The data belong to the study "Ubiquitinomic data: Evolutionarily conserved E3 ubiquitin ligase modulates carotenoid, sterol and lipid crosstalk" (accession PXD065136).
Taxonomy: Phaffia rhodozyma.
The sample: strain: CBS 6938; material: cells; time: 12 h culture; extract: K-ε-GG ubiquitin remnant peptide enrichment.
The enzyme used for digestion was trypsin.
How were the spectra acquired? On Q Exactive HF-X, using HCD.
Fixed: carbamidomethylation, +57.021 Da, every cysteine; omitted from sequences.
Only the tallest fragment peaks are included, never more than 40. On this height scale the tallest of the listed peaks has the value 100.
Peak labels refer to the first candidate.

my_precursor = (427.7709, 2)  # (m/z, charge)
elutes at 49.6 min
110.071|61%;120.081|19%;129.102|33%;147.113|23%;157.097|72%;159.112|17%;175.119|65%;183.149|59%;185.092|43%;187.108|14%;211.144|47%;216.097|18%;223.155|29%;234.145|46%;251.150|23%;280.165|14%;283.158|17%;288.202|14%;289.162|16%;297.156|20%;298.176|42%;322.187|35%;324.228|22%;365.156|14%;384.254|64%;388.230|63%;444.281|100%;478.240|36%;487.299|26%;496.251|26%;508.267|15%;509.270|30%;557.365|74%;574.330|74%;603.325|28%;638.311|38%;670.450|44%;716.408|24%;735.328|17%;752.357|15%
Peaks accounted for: 147.113 is y(1) +K; 234.145 is y(2) +S; 444.281 is y(4) +PI; 557.365 is y(5) +L; 670.450 is y(6) +I; 384.254 is y(7) 2+ +P; 185.092 is b(2) +SP; 298.176 is b(3) +I; 129.102 is y(1)-H2O; 280.165 is b(3)-H2O; 157.097 is a(2); 324.228 is int. PIL
Match: SPILPISK
Estimated confidence: almost certain, 99%
Modifications: none; Monoisotopic mass: 853.5273 Da; Precursor mass error: -0.1 ppm; Cleavages seen: 6 of 7; Protein match: Exopolyphosphatases and related proteins (A0A0F7SY43); Residues: 455-462; Organism: Phaffia rhodozyma; Neutral mass: 853.527 Da